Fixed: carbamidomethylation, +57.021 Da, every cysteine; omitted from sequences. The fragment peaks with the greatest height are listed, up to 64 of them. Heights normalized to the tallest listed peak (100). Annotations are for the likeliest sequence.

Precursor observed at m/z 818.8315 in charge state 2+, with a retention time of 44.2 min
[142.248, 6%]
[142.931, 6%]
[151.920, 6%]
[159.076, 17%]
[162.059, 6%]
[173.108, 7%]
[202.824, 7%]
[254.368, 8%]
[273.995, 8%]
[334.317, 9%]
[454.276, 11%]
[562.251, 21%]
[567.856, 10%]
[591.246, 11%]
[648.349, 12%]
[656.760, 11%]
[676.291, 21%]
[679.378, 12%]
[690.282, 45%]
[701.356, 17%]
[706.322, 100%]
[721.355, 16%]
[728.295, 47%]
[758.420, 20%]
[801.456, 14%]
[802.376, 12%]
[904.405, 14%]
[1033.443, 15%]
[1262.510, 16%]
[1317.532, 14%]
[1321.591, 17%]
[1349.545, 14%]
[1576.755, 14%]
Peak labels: 562.25 is y4 | 904.41 is y7 | 1033.44 is y8 | 1262.51 is y10 | 1349.55 is y11 | 159.08 is b2
Best match: SAESDNEQDVEEER (0.90)
Formula: C62H97N19O33 | Precursor mass error: -0.7 ppm | Explained intensity: 17% | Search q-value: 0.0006 | Protein: DNA 3'-5' helicase (B9G79_02755, A0A1Z3N512) | Taxon: Bdellovibrio bacteriovorus | Residues whose order the peaks leave open: S1-A2, D5-N6, Q8-V10, E11-R14

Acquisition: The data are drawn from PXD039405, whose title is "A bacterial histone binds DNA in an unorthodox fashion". Conditions of this sample: organism: Bdellovibrio bacteriovorus; material: cells; extract: whole cell extract; method: Q Exactive, HCD, 120 min gradient. Enzyme: trypsin. Fragmentation | HCD.